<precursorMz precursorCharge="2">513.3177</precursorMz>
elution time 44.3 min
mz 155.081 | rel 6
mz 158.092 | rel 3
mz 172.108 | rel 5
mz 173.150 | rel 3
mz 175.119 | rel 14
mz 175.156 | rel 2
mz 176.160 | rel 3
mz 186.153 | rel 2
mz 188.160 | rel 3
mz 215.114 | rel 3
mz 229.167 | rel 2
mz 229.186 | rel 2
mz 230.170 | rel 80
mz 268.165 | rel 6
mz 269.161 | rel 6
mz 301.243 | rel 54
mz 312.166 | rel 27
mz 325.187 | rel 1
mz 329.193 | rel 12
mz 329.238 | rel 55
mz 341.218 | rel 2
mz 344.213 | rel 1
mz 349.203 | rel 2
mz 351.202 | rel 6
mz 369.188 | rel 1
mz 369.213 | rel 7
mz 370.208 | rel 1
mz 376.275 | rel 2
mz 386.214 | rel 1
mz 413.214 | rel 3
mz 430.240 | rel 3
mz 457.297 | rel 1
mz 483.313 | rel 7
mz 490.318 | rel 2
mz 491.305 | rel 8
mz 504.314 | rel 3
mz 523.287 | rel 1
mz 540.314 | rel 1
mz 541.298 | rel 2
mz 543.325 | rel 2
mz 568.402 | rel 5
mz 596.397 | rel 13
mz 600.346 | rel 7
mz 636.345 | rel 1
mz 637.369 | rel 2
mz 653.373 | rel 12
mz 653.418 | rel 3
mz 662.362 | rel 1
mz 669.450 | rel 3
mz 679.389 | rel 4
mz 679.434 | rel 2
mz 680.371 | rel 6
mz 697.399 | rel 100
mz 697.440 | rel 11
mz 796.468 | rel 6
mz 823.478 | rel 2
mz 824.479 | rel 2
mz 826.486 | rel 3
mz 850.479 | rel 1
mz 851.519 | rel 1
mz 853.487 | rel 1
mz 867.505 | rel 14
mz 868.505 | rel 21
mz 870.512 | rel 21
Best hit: (tmt)-VPGLTPGR
Conf.: confident
Could also be: none close
Formula: C43[13C]4H81N12[15N]O12; Monoisotopic mass: 1024.6232 Da; Cleavages seen: 6 of 7; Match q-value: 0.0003; Protein match: Sodium/potassium-transporting ATPase subunit beta-2 (nrv2, Q24048); Residues: 139-146
Ions assigned:
- y7, 697.399
- tag ion, 230.170
- b1, 329.238
- a1, 301.243
- y3-NH3, 312.166
- y1, 175.119
- b4, 596.397
- y3, 329.193
- b5, 697.440
- b3, 483.313
- internal PGLT, 369.213
- y6, 600.346
- y7-NH3, 680.371
- internal PG, 155.081
- internal PGL, 268.165
- a4, 568.402
- y7-H2O, 679.389
- y1-NH3, 158.092
- y4, 430.240
- y2-NH3, 215.114
- prec-H2O++, 504.314
- y4-NH3, 413.214
- a5, 669.450
- y5, 543.325
- y7++, 349.203
- b5-H2O, 679.434
- b7, 851.519
- internal PGLTPG, 523.287

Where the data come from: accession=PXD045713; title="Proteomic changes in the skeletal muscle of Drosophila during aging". Source organism: Drosophila melanogaster. The sample: run type: fraction series; strain: w1118; material: thorax (skeletal muscle), male; mixed conditions: age 1 week and 8 weeks; fraction: 4. Proteins were cut into peptides with trypsin. Instrument = Orbitrap Fusion; fragmentation = HCD.